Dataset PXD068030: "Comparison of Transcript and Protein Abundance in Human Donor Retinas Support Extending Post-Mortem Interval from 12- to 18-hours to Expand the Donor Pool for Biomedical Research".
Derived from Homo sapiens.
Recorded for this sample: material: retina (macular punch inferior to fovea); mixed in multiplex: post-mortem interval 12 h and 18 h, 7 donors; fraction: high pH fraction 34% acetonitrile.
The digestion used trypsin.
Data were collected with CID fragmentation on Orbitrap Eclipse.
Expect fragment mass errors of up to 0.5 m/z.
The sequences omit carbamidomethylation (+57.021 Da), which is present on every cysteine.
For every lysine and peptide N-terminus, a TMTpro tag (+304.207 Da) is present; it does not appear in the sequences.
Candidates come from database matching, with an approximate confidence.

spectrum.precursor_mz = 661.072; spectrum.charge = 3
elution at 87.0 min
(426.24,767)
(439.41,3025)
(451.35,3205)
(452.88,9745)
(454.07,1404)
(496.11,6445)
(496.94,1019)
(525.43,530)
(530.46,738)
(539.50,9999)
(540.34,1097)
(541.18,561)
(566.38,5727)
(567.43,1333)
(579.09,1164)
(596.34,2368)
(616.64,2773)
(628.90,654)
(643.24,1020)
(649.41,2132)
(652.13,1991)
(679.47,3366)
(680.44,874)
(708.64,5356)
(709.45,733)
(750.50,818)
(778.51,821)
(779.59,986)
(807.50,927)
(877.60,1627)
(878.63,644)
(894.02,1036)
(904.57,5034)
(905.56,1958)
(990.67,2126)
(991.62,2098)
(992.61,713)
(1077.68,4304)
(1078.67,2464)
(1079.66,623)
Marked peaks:
y1: 451.35
y3: 679.47
y4: 750.50
y5: 807.50
y6: 904.57
y6++: 452.88
b4: 778.51
b5: 877.60
b5++: 439.41
b6: 990.67
b7: 1077.68
b7++: 539.50
b9++: 616.64
b10++: 652.13
b7-H2O++: 530.46
b8-H2O++: 579.09
b6++ or y7++: 496.11
y2 or b2: 566.38
y11++ or b11++: 708.64
y3 M+1: 680.44
b5 M+1: 878.63
y6 M+1: 905.56
b7 M+1: 1078.67
Proposed peptides:
1. NFVLVLSPGALDK	secure
Modifications: only the fixed ones; Intensity explained: 80%; Bonds covered: 8 of 12; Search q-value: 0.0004; Protein match: NAD(+) hydrolase SARM1 (SARM1, Q6SZW1); Protein positions: 616-628; Precursor neutral mass: 1980.194 Da; Order taken from the database: N1-L4, L11-D12